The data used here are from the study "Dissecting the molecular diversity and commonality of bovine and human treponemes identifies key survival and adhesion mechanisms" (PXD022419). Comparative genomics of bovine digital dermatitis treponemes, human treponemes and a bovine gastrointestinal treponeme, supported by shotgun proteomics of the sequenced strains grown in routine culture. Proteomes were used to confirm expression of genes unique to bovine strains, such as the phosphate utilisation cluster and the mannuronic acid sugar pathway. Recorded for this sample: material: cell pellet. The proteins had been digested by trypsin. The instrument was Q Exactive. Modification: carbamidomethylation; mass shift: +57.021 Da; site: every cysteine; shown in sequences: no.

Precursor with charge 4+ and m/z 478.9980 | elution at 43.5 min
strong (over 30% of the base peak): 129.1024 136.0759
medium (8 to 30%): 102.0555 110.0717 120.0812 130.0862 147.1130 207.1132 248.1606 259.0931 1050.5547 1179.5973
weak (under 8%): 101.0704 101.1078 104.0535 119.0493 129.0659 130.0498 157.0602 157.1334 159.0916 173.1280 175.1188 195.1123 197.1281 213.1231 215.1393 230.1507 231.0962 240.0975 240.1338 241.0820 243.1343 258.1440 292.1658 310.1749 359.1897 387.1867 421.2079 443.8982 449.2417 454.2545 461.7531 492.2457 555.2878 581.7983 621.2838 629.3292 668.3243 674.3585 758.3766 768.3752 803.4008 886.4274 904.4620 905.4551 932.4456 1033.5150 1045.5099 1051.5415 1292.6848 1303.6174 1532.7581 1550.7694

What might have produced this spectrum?
AYKEELEQLRFEETK (prob. 99%)

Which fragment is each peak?
imm(Q) = 101.0704 | imm(K) = 101.1078 | imm(E) = 102.0555 | imm(F) = 120.0812 | y1-H2O = 129.1024 | y1-NH3 = 130.0862 | imm(Y) = 136.0759 | y1 = 147.1130 | a2 = 207.1132 | int(EL-CO) = 215.1393 | y2-H2O = 230.1507 | int(ET) = 231.0962 | int(KE-H2O) = 240.1338 | int(EE-H2O) = 241.0820 | int(EL) = 243.1343 | y2 = 248.1606 | int(KE) = 258.1440 | int(EE) = 259.0931 | int(YK) = 292.1658 | y3-H2O = 359.1897 | int(KEE) = 387.1867 | int(YKE) = 421.2079 | y7²⁺ = 461.7531 | b4 = 492.2457 | b5 = 621.2838 | y8 = 1050.5547 | y9 = 1179.5973 | y10 = 1292.6848 | y12-H2O = 1532.7581 | y12 = 1550.7694

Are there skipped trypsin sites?
Yes: after K3 and R10 (2 in all).